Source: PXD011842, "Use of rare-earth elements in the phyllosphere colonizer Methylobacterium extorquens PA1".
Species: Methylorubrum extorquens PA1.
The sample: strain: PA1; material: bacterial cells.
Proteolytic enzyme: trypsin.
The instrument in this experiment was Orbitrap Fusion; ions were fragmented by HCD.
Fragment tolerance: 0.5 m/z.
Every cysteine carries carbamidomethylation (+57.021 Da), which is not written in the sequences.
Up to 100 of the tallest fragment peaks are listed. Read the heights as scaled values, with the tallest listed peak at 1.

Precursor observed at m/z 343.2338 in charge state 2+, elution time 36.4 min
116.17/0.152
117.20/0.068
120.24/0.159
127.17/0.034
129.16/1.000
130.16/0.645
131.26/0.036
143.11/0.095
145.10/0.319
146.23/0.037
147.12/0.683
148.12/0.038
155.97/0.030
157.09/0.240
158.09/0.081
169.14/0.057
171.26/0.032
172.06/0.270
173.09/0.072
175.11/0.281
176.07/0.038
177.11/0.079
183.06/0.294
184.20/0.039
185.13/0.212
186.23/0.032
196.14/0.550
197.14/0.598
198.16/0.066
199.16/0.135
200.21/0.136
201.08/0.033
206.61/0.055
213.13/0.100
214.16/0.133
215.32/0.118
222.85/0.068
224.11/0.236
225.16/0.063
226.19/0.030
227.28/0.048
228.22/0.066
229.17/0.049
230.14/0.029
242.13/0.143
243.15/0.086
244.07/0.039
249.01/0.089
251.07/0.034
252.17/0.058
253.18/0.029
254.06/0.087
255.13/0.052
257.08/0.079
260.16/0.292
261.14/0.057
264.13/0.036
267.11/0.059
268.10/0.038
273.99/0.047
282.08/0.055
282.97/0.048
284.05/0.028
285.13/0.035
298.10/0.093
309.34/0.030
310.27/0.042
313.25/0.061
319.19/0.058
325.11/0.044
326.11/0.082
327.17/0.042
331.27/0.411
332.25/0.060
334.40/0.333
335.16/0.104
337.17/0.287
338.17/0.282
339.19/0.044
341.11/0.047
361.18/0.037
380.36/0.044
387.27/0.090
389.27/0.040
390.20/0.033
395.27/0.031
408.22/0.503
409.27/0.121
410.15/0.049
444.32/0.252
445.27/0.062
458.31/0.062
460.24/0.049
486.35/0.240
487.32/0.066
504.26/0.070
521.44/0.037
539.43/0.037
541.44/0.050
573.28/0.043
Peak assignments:
y1+: 147.12
y3+: 331.27
y4+: 444.32
b3+: 242.13
y3-H2O+: 313.25
b3-H2O+: 224.11
b4-H2O+: 337.17
a3+: 214.16
b2+ or y1-H2O+: 129.16
prec-H2O++: 334.40
y4+ isotope: 445.27
Proposed sequence: AGLILAK - 0.80; or another sequence or form - 0.20